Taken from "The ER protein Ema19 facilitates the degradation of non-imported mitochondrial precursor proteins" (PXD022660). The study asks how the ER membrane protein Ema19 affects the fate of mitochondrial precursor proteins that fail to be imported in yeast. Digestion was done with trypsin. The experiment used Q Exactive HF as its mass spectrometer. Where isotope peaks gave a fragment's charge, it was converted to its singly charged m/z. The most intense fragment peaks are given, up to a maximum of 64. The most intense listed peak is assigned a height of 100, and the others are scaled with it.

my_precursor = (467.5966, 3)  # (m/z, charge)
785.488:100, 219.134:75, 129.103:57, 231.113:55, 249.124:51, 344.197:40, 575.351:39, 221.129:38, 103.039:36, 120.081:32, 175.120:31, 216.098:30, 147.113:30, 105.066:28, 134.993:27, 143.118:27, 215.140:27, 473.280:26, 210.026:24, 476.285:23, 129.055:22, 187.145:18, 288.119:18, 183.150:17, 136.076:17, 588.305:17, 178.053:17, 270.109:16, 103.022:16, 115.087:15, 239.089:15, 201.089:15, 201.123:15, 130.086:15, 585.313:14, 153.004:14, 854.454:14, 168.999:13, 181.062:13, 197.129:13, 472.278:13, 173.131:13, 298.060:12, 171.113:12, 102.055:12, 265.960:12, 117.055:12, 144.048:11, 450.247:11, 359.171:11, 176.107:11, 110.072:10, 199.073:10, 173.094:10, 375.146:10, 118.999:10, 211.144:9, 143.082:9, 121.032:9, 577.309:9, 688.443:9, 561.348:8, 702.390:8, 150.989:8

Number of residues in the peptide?
Residues: 13.

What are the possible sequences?
SQAESLPIVSNKK [99%]

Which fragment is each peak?
785.488: y7
129.103: y1-H2O
575.351: y5
216.098: b2
147.113: y1
476.285: y4
288.119: int(AES)
270.109: b3-NH3
130.086: y1-NH3
102.055: Imm-E
199.073: b2-NH3
688.443: y6

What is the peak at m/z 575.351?
The peak at m/z 575.351 belongs to y5, i.e. the last 5 residues (VSNKK), charge 1+.

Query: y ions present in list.
y1, y4, y5, y6 and y7.